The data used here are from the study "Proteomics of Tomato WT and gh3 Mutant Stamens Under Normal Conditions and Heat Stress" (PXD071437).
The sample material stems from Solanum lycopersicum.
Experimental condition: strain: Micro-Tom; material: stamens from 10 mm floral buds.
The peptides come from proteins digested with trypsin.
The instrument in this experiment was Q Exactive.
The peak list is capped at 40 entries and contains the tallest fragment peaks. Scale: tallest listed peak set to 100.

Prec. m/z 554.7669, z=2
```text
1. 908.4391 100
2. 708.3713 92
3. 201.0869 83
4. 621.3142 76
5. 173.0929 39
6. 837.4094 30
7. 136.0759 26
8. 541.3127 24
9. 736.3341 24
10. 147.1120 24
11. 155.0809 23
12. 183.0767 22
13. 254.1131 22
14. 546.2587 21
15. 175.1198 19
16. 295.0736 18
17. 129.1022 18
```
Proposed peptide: EAAEEEFRK [0.99]
PTMs: none | Molecular formula: C47H73N13O18 | Calculated mass: 1107.5197 Da | Protein match: Uncharacterized protein (LOC101258154, A0A3Q7GM48) | Organism: Solanum lycopersicum | Measured neutral mass: 1107.519 Da
Matched peaks: y1 +K 147.1120; y5 708.3713; y6 +E 837.4094; y7 +A 908.4391; b2 +EA 201.0869; y1-H2O 129.1022; b2-H2O 183.0767; b3-H2O 254.1131; a2 173.0929; p-NH3^2 546.2587